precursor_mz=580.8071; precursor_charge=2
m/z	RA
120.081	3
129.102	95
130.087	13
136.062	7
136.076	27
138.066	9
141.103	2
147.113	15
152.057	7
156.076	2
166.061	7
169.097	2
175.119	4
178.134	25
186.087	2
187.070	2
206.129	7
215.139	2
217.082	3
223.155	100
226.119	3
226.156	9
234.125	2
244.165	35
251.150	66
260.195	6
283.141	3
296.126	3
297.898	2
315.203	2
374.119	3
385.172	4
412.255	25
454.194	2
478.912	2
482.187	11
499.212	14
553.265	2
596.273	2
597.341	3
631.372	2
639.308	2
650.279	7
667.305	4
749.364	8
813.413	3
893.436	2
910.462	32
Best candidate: HLPSEANPAPK, probability 0.99
Mods: none; Calculated monoisotopic mass: 1159.5986 Da; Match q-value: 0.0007; Neutral mass: 1159.600 Da; Order taken from the database: H1-L2, S4-E5, A6-N7
Peak labels: y1-18 at 129.102, y1-17 at 130.087, int PA-28 at 141.103, y1 at 147.113, int PA at 169.097, int AN at 186.087, int SE at 217.082, a2 at 223.155, y2-18 at 226.156, y2 at 244.165, b2 at 251.150, int ANP at 283.141, y3 at 315.203, int PSEA at 385.172, y4 at 412.255, int PSEAN at 499.212, y6 at 597.341, b7 at 749.364, y8 at 813.413, y9-17 at 893.436, y9 at 910.462

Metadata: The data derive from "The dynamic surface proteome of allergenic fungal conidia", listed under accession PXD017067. Sample details: organism: Alternaria alternata; material: resting conidia. Digest: trypsin. Measurements were performed with Q Exactive as the instrument.